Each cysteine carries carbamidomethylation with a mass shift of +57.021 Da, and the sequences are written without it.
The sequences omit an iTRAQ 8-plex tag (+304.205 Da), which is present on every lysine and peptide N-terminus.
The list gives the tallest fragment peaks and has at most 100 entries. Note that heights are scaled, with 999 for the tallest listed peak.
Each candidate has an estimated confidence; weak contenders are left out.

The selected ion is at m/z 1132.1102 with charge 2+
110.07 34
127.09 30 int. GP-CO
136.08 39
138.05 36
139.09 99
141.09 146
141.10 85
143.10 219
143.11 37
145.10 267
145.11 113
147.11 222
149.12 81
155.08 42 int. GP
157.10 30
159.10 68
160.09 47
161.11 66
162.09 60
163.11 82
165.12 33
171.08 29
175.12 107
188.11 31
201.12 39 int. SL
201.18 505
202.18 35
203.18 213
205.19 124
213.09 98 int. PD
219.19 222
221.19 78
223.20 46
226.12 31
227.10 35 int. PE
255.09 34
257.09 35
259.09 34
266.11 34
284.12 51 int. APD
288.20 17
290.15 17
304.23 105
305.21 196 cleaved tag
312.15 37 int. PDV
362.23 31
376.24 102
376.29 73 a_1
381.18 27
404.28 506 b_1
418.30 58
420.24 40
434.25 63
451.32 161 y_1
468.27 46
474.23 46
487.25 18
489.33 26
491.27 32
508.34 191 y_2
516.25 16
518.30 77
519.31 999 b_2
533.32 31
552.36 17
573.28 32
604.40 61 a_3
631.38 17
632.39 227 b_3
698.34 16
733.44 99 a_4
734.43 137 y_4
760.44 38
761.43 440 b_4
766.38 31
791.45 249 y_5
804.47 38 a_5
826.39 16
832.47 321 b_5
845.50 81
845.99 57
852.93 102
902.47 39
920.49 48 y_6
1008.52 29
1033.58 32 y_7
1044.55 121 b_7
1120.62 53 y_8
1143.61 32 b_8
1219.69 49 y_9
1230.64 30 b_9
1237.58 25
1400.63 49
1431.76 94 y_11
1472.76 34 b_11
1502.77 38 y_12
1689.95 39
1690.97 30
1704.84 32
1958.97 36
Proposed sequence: VDIEAPDVSLEGPEGK
ID confidence: confident
Protein: Neuroblast differentiation-associated protein AHNAK (AHNAK, Q09666) | Location: 1162-1177 | Species: Homo sapiens | Neutral mass: 2262.206 Da

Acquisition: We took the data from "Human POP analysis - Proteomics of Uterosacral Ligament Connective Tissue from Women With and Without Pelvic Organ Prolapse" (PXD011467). Species of origin: Homo sapiens. Sample conditions: material: uterosacral ligament connective tissue. The digestion used trypsin. Instrument of acquisition: Q Exactive.